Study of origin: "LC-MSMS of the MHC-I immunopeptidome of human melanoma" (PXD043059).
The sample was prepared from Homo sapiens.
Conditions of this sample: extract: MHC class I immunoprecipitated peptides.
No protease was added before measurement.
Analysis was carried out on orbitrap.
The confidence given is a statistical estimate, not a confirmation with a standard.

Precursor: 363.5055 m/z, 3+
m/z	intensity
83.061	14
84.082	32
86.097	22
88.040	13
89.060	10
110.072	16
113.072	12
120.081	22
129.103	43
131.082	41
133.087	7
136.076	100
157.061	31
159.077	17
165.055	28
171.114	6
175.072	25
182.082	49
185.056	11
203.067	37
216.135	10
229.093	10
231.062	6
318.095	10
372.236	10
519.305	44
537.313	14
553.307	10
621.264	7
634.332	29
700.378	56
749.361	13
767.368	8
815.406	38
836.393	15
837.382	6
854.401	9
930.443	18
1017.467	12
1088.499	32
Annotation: y1 at 182.082 | y4 at 553.307 | y5 at 700.378 | y6 at 815.406 | y7 at 930.443 | y8 at 1017.467 | b2 at 159.077 | a2 at 131.082 | prec at 1088.499 | int. SD-28 at 175.072 | int. SD-18 at 185.056 | int. SD at 203.067 | int. SK at 216.135 | int. DD at 231.062 | int. SDD at 318.095 | int. RSK at 372.236 | int. FRSK at 519.305 | K-17 immonium at 84.082 | D immonium at 88.040 | F immonium at 120.081 | Y immonium at 136.076
Proposed peptides:
* ASDDFRSKY: 0.99
PTMs: none; Mass error: +1.1 ppm; Intensity explained: 67%; Backbone bonds with an ion: 6 of 8; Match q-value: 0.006; Protein match: Keratin, type I cuticular Ha4 (KRT34, O76011); Residues: 137-145; Order not shown by the fragments: R6-K8